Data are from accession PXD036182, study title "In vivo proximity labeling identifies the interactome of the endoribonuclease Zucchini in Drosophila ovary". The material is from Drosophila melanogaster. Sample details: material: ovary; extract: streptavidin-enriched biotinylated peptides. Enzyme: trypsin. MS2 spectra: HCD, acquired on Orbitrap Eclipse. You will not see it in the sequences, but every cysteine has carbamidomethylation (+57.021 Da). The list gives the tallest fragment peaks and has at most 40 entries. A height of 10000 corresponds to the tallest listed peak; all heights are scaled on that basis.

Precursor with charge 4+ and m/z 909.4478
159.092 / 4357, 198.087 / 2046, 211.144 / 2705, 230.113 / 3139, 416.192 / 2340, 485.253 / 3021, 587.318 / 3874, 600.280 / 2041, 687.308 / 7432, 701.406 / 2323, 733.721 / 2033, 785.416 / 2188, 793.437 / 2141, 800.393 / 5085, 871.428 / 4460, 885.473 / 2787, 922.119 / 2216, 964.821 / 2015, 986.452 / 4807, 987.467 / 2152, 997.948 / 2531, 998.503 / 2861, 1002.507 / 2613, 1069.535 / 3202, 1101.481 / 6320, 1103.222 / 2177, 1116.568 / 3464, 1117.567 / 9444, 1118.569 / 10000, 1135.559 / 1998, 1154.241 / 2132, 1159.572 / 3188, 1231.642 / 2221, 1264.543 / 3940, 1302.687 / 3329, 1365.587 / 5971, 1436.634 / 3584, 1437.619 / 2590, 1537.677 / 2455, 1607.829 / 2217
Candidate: ASGNTTVETRQALALKAFTHTATYDDAISDYFR [fairly confident]
Share of listed intensity explained: 42%; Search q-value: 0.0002; Source protein: Bifunctional purine biosynthesis protein ATIC (BEST:GH11240, Q9VC18); Organism: Drosophila melanogaster
Fragment matches: 198.09 b(3)-H2O | 485.25 y(3) | 600.28 y(4) | 687.31 y(5) | 733.72 b(21)+++ | 800.39 y(6) | 871.43 y(7) | 922.12 b(26)+++ | 986.45 y(8) | 1101.48 y(9) | 1159.57 y(31)+++ | 1264.54 y(10) | 1365.59 y(11) | 1436.63 y(12) | 1537.68 y(13)